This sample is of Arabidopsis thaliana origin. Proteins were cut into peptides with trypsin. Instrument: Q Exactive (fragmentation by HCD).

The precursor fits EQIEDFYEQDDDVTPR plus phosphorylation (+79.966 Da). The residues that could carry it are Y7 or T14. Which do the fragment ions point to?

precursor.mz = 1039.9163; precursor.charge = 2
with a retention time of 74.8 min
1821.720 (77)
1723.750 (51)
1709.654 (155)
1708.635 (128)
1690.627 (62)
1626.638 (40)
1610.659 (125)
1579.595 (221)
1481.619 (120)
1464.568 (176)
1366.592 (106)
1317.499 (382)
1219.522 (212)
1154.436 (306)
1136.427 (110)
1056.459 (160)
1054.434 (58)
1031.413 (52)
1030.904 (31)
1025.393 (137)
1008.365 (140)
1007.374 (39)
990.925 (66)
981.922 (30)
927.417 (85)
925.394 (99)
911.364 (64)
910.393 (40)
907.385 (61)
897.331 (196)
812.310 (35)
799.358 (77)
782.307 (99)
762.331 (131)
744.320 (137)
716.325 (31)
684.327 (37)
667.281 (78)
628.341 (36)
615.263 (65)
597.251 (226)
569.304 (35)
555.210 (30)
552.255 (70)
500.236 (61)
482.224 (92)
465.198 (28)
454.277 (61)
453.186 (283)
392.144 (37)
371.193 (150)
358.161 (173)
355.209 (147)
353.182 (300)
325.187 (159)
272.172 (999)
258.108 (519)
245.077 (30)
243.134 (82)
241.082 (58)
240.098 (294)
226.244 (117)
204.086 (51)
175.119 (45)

A modification at T14 accounts for y3 at 453.186, y7 at 897.331 and y9 at 1154.436, whereas one at Y7 does not. The site turns out to be T14: EQIEDFYEQDDDVT(ph)PR.

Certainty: 99%
Peaks accounted for:
  175.119 y1
  272.172 y2
  453.186 y3
  552.255 y4
  667.281 y5
  782.307 y6
  897.331 y7
  1025.393 y8
  1154.436 y9
  1317.499 y10
  1464.568 y11
  1579.595 y12
  1708.635 y13
  1821.720 y14
  911.364 y14(2+)
  258.108 b2
  371.193 b3
  500.236 b4
  615.263 b5
  762.331 b6
  925.394 b7
  1054.434 b8
  1626.638 b13
  355.209 y3-H3PO4
  454.277 y4-H3PO4
  569.304 y5-H3PO4
  684.327 y6-H3PO4
  799.358 y7-H3PO4
  927.417 y8-H3PO4
  1007.374 y8-H2O
  1008.365 y8-NH3
  1056.459 y9-H3PO4
  1136.427 y9-H2O
  1219.522 y10-H3PO4
  1366.592 y11-H3PO4
  1481.619 y12-H3PO4
  1610.659 y13-H3PO4
  1690.627 y13-H2O
  1723.750 y14-H3PO4
  240.098 b2-H2O
  241.082 b2-NH3
  353.182 b3-H2O
  482.224 b4-H2O
  597.251 b5-H2O
  744.320 b6-H2O
  907.385 b7-H2O
  990.925 prec-H3PO4(2+)
  1030.904 prec-H2O(2+)
  243.134 int. IE
  245.077 int. ED
  358.161 int. IED
  392.144 int. EDF
  555.210 int. EDFY
  1031.413 prec-H2O(2+) isotope